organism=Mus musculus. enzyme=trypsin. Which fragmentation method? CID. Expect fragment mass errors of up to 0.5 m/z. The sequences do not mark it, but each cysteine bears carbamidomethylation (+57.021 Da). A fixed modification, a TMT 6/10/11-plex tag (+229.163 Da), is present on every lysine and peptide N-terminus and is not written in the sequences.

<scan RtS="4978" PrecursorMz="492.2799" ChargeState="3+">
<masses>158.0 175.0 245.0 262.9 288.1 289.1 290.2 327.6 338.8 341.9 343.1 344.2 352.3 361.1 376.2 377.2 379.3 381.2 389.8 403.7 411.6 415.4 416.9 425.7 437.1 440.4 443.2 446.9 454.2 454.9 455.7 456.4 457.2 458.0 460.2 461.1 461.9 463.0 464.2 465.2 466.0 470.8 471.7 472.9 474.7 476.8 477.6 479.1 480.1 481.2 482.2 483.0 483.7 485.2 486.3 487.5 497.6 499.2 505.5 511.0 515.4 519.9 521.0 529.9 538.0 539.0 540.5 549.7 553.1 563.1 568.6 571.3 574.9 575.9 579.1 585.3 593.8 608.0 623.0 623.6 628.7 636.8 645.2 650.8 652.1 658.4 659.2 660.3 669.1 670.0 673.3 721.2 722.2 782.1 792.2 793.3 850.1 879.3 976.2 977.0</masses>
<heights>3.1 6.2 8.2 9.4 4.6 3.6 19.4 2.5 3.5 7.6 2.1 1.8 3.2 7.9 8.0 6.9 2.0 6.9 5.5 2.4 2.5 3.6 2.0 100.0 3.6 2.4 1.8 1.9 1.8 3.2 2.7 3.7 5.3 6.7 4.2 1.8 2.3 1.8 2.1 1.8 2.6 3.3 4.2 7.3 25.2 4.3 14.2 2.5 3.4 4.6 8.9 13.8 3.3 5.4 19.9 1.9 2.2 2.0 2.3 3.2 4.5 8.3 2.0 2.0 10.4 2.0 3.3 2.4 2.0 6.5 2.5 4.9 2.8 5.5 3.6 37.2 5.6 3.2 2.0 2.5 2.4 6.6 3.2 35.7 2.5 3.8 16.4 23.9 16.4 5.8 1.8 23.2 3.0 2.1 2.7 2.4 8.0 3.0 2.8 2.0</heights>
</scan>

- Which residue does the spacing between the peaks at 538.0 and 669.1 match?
  Between the peaks lies a gap of 131.1, matching methionine (M), for which the residue mass is 131.0.

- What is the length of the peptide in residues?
  The peptide is 10 residues long.

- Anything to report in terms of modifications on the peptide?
  The answer is no.

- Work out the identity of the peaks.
  437.1 = y(3); 482.2 = b(2)-NH3; 486.3 = p-H2O+++; 519.9 = b(7)++; 538.0 = y(4); 539.0 = y(4) isotope; 585.3 = b(8)++; 650.8 = b(9)++; 669.1 = y(5); 670.0 = y(5) isotope

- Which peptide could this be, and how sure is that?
  LRPPIMTMMR 99%

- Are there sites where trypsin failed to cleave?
  None were missed.

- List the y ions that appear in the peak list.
  y3, y4 and y5.

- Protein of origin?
  Lanosterol 14-alpha demethylase (Cyp51a1, Q8K0C4), residues 373 to 382.

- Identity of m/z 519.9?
  The peak at m/z 519.9 is b(7)++: the first 7 residues (LRPPIMT), charge 2+.